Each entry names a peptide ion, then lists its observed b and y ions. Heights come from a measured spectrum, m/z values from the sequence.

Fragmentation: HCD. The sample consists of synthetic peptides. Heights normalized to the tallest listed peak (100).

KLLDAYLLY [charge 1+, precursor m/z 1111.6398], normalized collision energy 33
<pre>
add_peak(182.081, 1) y(1)
add_peak(242.186, 7) b(2)
add_peak(295.165, 4) y(2)
add_peak(355.270, 29) b(3)
add_peak(470.297, 46) b(4)
add_peak(541.334, 36) b(5)
add_peak(704.398, 77) b(6)
add_peak(817.482, 100) b(7)
add_peak(930.566, 61) b(8)
</pre>

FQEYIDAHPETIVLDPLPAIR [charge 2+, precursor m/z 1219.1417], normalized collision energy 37
<pre>
add_peak(175.119, 7) y(1)
add_peak(276.134, 13) b(2)
add_peak(288.203, 1) y(2)
add_peak(359.240, 1) y(3)
add_peak(405.177, 12) b(3)
add_peak(456.293, 7) y(4)
add_peak(568.240, 4) b(4)
add_peak(569.377, 1) y(5)
add_peak(666.430, 100) y(6)
add_peak(681.324, 1) b(5)
add_peak(781.457, 2) y(7)
add_peak(796.351, 2) b(6)
add_peak(867.388, 1) b(7)
add_peak(894.541, 2) y(8)
add_peak(993.609, 2) y(9)
add_peak(1004.447, 4) b(8)
add_peak(1106.693, 1) y(10)
add_peak(1207.741, 2) y(11)
add_peak(1230.543, 1) b(10)
add_peak(1336.783, 1) y(12)
add_peak(1433.836, 22) y(13)
add_peak(1570.895, 3) y(14)
add_peak(1641.932, 1) y(15)
add_peak(1756.959, 1) y(16)
add_peak(1771.854, 1) b(15)
</pre>

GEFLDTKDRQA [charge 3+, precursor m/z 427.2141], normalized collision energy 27
<pre>
add_peak(187.071, 19) b(2)
add_peak(218.114, 1) y(2)
add_peak(309.172, 2) y(5)^2+
add_peak(334.140, 2) b(3)
add_peak(359.696, 25) y(6)^2+
add_peak(374.215, 3) y(3)
add_peak(417.209, 27) y(7)^2+
add_peak(473.751, 32) y(8)^2+
add_peak(489.242, 13) y(4)
add_peak(547.285, 100) y(9)^2+
add_peak(611.807, 1) y(10)^2+
add_peak(617.337, 7) y(5)
add_peak(718.384, 11) y(6)
add_peak(833.411, 23) y(7)
add_peak(946.495, 2) y(8)
</pre>

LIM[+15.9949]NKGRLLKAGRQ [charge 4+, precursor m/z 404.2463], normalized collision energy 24
<pre>
add_peak(147.076, 3) y(1)
add_peak(216.122, 3) y(4)^2+
add_peak(227.175, 5) b(2)
add_peak(280.169, 1) y(5)^2+
add_peak(333.545, 1) y(9)^3+
add_peak(360.199, 5) y(3)
add_peak(393.253, 2) y(7)^2+
add_peak(395.250, 3) b(10)^3+
add_peak(414.258, 6) y(11)^3+
add_peak(415.239, 2) b(7)^2+
add_peak(418.929, 2) b(11)^3+
add_peak(431.236, 8) y(4)
add_peak(463.270, 100) y(12)^3+
add_peak(471.781, 1) b(8)^2+
add_peak(499.815, 4) y(9)^2+
add_peak(500.965, 85) y(13)^3+
add_peak(528.323, 1) b(9)^2+
add_peak(559.331, 2) y(5)
add_peak(563.862, 3) y(10)^2+
add_peak(592.371, 2) b(10)^2+
add_peak(620.883, 5) y(11)^2+
add_peak(694.401, 1) y(12)^2+
</pre>

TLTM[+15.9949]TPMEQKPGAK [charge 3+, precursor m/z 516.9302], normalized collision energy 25
<pre>
add_peak(147.113, 1) y(1)
add_peak(215.139, 20) b(2)
add_peak(314.692, 1) y(6)^2+
add_peak(316.187, 2) b(3)
add_peak(372.224, 5) y(4)
add_peak(379.214, 1) y(7)^2+
add_peak(463.222, 1) b(4)
add_peak(493.260, 8) y(9)^2+
add_peak(500.319, 1) y(5)
add_peak(543.784, 11) y(10)^2+
add_peak(564.270, 1) b(5)
add_peak(617.302, 10) y(11)^2+
add_peak(628.378, 2) y(6)
add_peak(661.323, 1) b(6)
add_peak(667.826, 100) y(12)^2+
add_peak(724.368, 3) y(13)^2+
add_peak(757.420, 2) y(7)
add_peak(888.461, 1) y(8)
add_peak(985.514, 8) y(9)
add_peak(1086.561, 3) y(10)
</pre>

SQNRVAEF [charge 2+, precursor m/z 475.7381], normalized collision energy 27
<pre>
add_peak(166.086, 79) y(1)
add_peak(216.098, 28) b(2)
add_peak(243.625, 1) b(4)^2+
add_peak(293.159, 4) b(5)^2+
add_peak(295.129, 8) y(2)
add_peak(328.677, 9) b(6)^2+
add_peak(330.141, 1) b(3)
add_peak(366.166, 3) y(3)
add_peak(393.199, 14) b(7)^2+
add_peak(432.222, 2) y(7)^2+
add_peak(465.234, 1) y(4)
add_peak(486.242, 16) b(4)
add_peak(585.310, 25) b(5)
add_peak(621.336, 6) y(5)
add_peak(656.347, 75) b(6)
add_peak(735.378, 69) y(6)
add_peak(785.390, 100) b(7)
add_peak(863.437, 1) y(7)
</pre>